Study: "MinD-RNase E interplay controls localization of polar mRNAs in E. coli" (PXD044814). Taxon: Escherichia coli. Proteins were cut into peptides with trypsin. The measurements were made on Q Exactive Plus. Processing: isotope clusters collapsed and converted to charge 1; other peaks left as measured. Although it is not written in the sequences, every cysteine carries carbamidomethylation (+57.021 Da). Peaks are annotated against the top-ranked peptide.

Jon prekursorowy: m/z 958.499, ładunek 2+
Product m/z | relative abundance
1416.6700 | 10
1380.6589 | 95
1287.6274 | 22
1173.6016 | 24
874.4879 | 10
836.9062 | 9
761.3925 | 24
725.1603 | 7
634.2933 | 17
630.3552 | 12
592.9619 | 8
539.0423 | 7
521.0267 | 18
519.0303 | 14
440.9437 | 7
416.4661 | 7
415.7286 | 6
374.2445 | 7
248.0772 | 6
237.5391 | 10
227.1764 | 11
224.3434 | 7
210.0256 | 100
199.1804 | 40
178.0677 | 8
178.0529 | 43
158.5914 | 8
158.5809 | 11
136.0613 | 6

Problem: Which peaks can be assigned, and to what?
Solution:
  374.2445 y(3)
  630.3552 y(5)
  761.3925 y(6)
  874.4879 y(7)
  1173.6016 y(10)
  1287.6274 y(11)
  1416.6700 y(12)
  227.1764 b(2)
  836.9062 y(15)-NH3^2
  199.1804 a(2)

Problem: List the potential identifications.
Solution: LITATENGNQLMQQNIK
Conf.: 99%

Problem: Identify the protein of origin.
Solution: Mechanosensitive channel MscK (mscK, P77338), residues 301 to 317.

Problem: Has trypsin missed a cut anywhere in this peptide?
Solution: No, none.

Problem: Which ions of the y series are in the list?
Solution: y3, y5, y6, y7, y10, y11 and y12.